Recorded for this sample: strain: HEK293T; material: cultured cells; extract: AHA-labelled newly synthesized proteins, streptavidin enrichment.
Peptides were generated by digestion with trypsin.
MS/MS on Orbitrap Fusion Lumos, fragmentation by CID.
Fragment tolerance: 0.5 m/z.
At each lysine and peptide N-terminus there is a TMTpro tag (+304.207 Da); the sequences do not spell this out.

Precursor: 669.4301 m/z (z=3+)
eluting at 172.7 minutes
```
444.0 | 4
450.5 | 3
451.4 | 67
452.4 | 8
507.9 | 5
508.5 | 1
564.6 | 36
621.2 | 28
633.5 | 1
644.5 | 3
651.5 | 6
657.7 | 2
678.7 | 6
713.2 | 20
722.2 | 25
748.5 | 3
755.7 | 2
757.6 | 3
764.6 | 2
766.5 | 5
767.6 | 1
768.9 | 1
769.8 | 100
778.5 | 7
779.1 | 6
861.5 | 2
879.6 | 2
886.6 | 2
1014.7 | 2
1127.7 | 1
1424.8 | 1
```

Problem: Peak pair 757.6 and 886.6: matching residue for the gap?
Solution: Gap of 129.0 observed, consistent with residue mass 129.0 for glutamate (E).

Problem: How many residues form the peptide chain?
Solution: Residue count: 12.

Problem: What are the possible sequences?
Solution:
- LLILEQLLDSIK, very high

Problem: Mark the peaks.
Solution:
- 444.0: b5^2
- 451.4: y1
- 452.4: y1 13C
- 507.9: b6^2
- 564.6: b7^2 or y2
- 621.2: b8^2
- 644.5: b3
- 651.5: y3
- 678.7: b9^2
- 713.2: b10-H2O^2
- 722.2: b10^2
- 748.5: y4-H2O
- 757.6: b4
- 766.5: y4
- 767.6: y4 13C
- 769.8: b11-H2O^2
- 778.5: b11^2
- 879.6: y5
- 886.6: b5
- 1014.7: b6
- 1127.7: b7

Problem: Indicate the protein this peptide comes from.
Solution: HEAT repeat-containing protein 5A (HEATR5A, Q86XA9), residues 799 to 810.

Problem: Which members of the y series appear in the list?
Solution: y1, y3, y4 and y5.

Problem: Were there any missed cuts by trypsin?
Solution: No.

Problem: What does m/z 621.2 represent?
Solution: The annotation at m/z 621.2 is b8^2, which stands for the first 8 residues (LLILEQLL), charge 2+.